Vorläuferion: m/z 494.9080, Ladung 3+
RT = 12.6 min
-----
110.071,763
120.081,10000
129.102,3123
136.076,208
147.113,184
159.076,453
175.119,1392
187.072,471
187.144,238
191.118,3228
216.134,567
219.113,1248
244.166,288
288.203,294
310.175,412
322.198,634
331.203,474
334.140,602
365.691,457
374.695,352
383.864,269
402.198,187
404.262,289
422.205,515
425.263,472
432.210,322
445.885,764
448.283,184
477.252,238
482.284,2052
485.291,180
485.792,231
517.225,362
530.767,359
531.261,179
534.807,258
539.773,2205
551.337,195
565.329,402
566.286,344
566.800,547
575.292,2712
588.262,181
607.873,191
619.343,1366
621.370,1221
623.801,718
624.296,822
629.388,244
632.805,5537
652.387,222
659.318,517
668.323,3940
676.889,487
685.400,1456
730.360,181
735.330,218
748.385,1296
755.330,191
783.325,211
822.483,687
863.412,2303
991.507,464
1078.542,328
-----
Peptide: FADASKDEHGHLR
Confidence in the match: 0.99
Other possibilities: none in contention
Modified residues: none
Precursor mass error: +0.7 ppm
Share of listed intensity explained: 78%
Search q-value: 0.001
Organism: Akkermansia muciniphila
Neutral mass: 1481.702 Da
Termini: one end was not made by the enzyme
Identified fragments: imm H at 110.071 | imm F at 120.081 | internal-AS at 159.076 | y1 at 175.119 | internal-AD at 187.072 | a2 at 191.118 | internal-SK at 216.134 | b2 at 219.113 | y2 at 288.203 | y5^2 at 310.175 | b3 at 334.140 | y6-H2O^2 at 365.691 | y6^2 at 374.695 | y10^3 at 383.864 | internal-DASK at 402.198 | y11^3 at 422.205 | y3 at 425.263 | y7^2 at 432.210 | y12^3 at 445.885 | y4 at 482.284 | y9-H2O^2 at 530.767 | y9-NH3^2 at 531.261 | y9^2 at 539.773 | y10-H2O^2 at 566.286 | y10^2 at 575.292 | y5 at 619.343 | y11-H2O^2 at 623.801 | y11-NH3^2 at 624.296 | y11^2 at 632.805 | y12-H2O^2 at 659.318 | y12^2 at 668.323 | b7 at 735.330 | y6 at 748.385 | y7 at 863.412 | y8 at 991.507 | y9 at 1078.542

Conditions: Sample from Akkermansia muciniphila ATCC BAA-835. Sample details: strain: MucT (ATCC BAA-835); material: cells; medium: basal medium; treatment: vehicle control; time: 21 h. Proteolysis: trypsin. The mass spectrometer used was Orbitrap Exploris 480, with HCD as the fragmentation method.